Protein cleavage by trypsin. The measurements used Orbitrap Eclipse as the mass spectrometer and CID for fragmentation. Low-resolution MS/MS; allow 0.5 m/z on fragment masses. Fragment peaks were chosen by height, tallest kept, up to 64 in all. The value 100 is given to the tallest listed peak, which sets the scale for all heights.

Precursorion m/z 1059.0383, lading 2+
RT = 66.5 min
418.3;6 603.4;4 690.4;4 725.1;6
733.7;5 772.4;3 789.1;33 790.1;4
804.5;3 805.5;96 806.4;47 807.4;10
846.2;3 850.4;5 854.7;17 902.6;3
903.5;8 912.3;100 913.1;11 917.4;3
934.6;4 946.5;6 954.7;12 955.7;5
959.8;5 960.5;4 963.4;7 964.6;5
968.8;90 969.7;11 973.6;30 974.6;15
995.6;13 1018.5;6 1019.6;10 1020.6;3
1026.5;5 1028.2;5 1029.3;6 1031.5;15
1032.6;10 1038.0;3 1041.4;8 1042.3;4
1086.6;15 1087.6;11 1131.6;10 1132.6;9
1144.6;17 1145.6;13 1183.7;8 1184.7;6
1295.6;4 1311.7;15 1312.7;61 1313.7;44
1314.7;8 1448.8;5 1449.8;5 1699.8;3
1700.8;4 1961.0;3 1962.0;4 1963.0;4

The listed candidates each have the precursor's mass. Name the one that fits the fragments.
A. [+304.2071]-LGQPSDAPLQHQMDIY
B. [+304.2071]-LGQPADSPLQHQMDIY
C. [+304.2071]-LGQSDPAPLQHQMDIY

Answer: C
Ion types: b and y; matched: 17 for A, 16 for B and 19 for C.

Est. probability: 99%
Peak annotations:
* 418.3 = b1+
* 603.4 = b3+
* 690.4 = b4+
* 789.1 = b12++
* 805.5 = b5+
* 850.4 = y15++
* 854.7 = b13++
* 902.6 = b6+
* 912.3 = b14++
* 917.4 = y7-NH3+
* 934.6 = y7+
* 968.8 = b15++
* 973.6 = b7+
* 974.6 = b7+ iso1
* 1144.6 = y9+
* 1145.6 = y9+ iso1
* 1183.7 = b9+
* 1184.7 = b9+ iso1
* 1295.6 = y11-NH3+
* 1311.7 = b10+
* 1312.7 = y11+
* 1313.7 = y11+ iso1
* 1448.8 = b11+
* 1449.8 = b11+ iso1
* 1699.8 = y15+